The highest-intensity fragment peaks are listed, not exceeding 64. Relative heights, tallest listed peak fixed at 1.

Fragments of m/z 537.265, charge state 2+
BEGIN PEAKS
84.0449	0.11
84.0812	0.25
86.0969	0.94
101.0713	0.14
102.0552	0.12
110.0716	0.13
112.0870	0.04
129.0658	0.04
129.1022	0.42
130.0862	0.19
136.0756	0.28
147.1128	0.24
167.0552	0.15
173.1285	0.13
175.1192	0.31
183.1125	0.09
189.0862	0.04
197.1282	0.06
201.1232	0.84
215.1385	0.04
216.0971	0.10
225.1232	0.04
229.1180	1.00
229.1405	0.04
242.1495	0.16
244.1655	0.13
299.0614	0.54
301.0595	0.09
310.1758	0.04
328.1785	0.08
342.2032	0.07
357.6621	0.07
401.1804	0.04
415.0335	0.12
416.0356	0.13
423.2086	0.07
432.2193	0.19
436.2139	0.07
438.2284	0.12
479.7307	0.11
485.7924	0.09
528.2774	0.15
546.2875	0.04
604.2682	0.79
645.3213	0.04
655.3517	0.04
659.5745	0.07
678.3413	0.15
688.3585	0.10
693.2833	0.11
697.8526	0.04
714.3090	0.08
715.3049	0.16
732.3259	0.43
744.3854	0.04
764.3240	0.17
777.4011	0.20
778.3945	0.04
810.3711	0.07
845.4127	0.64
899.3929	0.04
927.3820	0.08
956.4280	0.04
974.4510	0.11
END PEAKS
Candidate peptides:
* DLLQGEEGGR | probable, 90%
Formula: C43H72N14O18; Theoretical neutral mass: 1072.5149 Da; Intensity explained: 52%; Bonds covered: 4 of 9; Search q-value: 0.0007; Observed mass: 1072.515 Da; Order not fixed by the main ion series: D1-L2, G5-G9
Ions assigned:
BEGIN PEAKS
84.0449	0.11 <Imm-E-H2O>
84.0812	0.25 <n/a>
86.0969	0.94 <Imm-L/I>
101.0713	0.14 <Imm-Q>
102.0552	0.12 <Imm-E>
110.0716	0.13 <n/a>
112.0870	0.04 <Imm-R-NH3>
129.0658	0.04 <n/a>
129.1022	0.42 <n/a>
130.0862	0.19 <n/a>
136.0756	0.28 <n/a>
147.1128	0.24 <n/a>
167.0552	0.15 <n/a>
173.1285	0.13 <n/a>
175.1192	0.31 <y1>
183.1125	0.09 <n/a>
189.0862	0.04 <n/a>
197.1282	0.06 <n/a>
201.1232	0.84 <a2>
215.1385	0.04 <n/a>
216.0971	0.10 <n/a>
225.1232	0.04 <n/a>
229.1180	1.00 <b2>
229.1405	0.04 <n/a>
242.1495	0.16 <int LQ>
244.1655	0.13 <n/a>
299.0614	0.54 <n/a>
301.0595	0.09 <n/a>
310.1758	0.04 <n/a>
328.1785	0.08 <n/a>
342.2032	0.07 <b3>
357.6621	0.07 <y7-H2O++>
401.1804	0.04 <y4-NH3>
415.0335	0.12 <n/a>
416.0356	0.13 <n/a>
423.2086	0.07 <y8++>
432.2193	0.19 <n/a>
436.2139	0.07 <n/a>
438.2284	0.12 <n/a>
479.7307	0.11 <n/a>
485.7924	0.09 <n/a>
528.2774	0.15 <n/a>
546.2875	0.04 <n/a>
604.2682	0.79 <y6>
645.3213	0.04 <n/a>
655.3517	0.04 <n/a>
659.5745	0.07 <n/a>
678.3413	0.15 <n/a>
688.3585	0.10 <n/a>
693.2833	0.11 <n/a>
697.8526	0.04 <n/a>
714.3090	0.08 <y7-H2O>
715.3049	0.16 <y7-NH3>
732.3259	0.43 <y7>
744.3854	0.04 <n/a>
764.3240	0.17 <n/a>
777.4011	0.20 <n/a>
778.3945	0.04 <n/a>
810.3711	0.07 <n/a>
845.4127	0.64 <y8>
899.3929	0.04 <n/a>
927.3820	0.08 <n/a>
956.4280	0.04 <n/a>
974.4510	0.11 <n/a>
END PEAKS

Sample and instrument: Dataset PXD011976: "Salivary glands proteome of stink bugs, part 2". Sample source (organism): Nezara viridula. Conditions of this sample: material: salivary glands; sex and stage: mature female; extract: soluble protein extract, trypsin digest. The peptides result from digestion with trypsin. Spectrometer: Q Exactive Plus.